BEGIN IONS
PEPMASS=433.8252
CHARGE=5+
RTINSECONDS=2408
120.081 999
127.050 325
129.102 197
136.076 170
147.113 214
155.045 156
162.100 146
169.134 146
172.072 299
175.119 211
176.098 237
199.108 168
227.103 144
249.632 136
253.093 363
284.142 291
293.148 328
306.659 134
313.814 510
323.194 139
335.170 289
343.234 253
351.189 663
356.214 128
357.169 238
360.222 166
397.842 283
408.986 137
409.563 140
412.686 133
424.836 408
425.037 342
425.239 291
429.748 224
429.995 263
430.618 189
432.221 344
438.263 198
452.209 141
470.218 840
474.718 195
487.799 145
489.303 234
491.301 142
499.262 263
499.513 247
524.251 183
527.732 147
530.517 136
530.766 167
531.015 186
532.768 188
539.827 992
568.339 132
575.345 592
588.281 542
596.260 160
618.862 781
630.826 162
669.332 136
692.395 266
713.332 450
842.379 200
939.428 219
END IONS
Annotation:
mz,ion
155.045,b2-17
172.072,b2
175.119,y1
313.814,y8^3+
357.169,y6^2+
397.842,y10^3+
409.563,b11^3+
412.686,y7-18^2+
429.748,b8-17^2+
432.221,y3
438.263,b8^2+
470.218,y8^2+
487.799,b9^2+
527.732,y9^2+
596.260,y10^2+
713.332,y6
842.379,y7
939.428,y8
Sequences that fit:
  GNLIRHLAVHDPESGHQER - 0.99
PTMs: none | Precursor error: +0.5 ppm | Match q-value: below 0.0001 | Residues whose order the peaks leave open: G1-N2, L3-A8, S14-H16, Q17-E18

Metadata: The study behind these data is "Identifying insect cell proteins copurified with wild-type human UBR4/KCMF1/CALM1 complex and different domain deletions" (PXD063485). Derived from Trichoplusia ni. The sample: strain: High Five cells; material: purified recombinant human UBR4/KCMF1/CALM1 complex with copurified insect proteins; extract: HisTrap affinity and size-exclusion purification. Cleaved with trypsin. Acquisition details: instrument Orbitrap Exploris 480, fragmentation HCD.